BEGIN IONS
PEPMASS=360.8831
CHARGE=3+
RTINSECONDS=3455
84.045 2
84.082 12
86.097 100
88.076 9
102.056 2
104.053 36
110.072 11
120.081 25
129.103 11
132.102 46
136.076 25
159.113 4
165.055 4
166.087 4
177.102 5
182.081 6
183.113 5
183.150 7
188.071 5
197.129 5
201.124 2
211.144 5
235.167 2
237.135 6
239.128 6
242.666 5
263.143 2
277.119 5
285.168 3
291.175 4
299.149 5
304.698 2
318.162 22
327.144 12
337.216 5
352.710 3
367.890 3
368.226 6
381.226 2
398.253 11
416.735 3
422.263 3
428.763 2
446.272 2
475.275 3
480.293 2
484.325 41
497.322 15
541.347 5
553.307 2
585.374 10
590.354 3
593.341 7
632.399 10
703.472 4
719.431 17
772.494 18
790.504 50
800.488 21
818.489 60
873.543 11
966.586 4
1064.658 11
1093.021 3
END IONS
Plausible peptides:
1) KRHPLSVML	confident
Precursor error: +0.1 ppm; Share of listed intensity explained: 38%; Bond coverage: 5 of 8; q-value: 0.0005; From protein: THO complex subunit 5 (THOC5, Q13769); Residues: 342-350; Measured neutral mass: 1079.627 Da
Peak annotations:
imm L/I 86.10
y1 132.10
imm M 104.05
b7-18 800.49
b6 719.43
imm K-17 84.08
imm H 110.07
b5 632.40
PL-28 internal 183.15
PL internal 211.14
LS-18 internal 183.11
b3 422.26
b8^2 475.28
LS internal 201.12
y2 263.14
Probably co-isolated: QRLVTPRVL [z=3] - b2 285.17, b3 398.25, y4 484.33, b4 497.32, y5 585.37

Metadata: This one is from Homo sapiens. Conditions of this sample: material: lung tumor tissue; clinical group: non-small cell lung carcinoma; extract: MHC class I immunoprecipitation (W6/32), eluted peptides. The peptides were analyzed without enzymatic digestion. Recorded on orbitrap.